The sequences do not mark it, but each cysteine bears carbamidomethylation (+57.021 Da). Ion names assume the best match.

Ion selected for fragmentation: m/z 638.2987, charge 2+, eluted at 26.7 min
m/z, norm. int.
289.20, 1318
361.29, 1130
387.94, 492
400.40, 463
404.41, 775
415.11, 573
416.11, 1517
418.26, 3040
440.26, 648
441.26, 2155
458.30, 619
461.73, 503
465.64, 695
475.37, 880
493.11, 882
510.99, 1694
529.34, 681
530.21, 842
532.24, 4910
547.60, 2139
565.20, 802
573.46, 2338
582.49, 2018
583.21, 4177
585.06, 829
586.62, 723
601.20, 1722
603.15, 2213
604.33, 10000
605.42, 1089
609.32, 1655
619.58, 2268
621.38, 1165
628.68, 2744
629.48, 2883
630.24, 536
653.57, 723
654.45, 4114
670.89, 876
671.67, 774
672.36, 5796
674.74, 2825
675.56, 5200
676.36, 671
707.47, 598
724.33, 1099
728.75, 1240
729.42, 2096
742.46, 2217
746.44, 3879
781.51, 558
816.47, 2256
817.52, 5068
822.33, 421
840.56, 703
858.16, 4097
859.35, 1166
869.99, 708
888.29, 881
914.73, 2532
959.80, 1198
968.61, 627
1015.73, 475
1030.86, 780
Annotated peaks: 289.20: a4, 361.29: y3, 418.26: y4, 441.26: b6-H2O, 529.34: y5-H2O, 530.21: b7 or y5-NH3, 601.20: b8, 604.33: y6, 605.42: y6 M+1, 629.48: p-H2O(2+), 654.45: b9-H2O, 672.36: b9, 675.56: y7, 676.36: y7 M+1, 729.42: b10, 746.44: y8, 817.52: y9, 840.56: b11-H2O, 888.29: y10
Potential peptides:
1) SSAAAAAAAGEGGER - 99%
Modifications: none
Formula: C49H82N18O22
Mass error: -1.8 ppm
Protein match: Major ampullate spidroin 3C variant 1 (MaSp3C1, A0A8X6USJ2)
Protein positions: 1922-1936
Neutral mass: 1274.583 Da
Peptide ends: one end was not made by the enzyme

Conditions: Derived from Nephila pilipes. Sample conditions: material: dragline silk. The digestion used trypsin. These spectra were measured on LTQ Orbitrap. Fragment masses are of low resolution, good to about 0.5 m/z.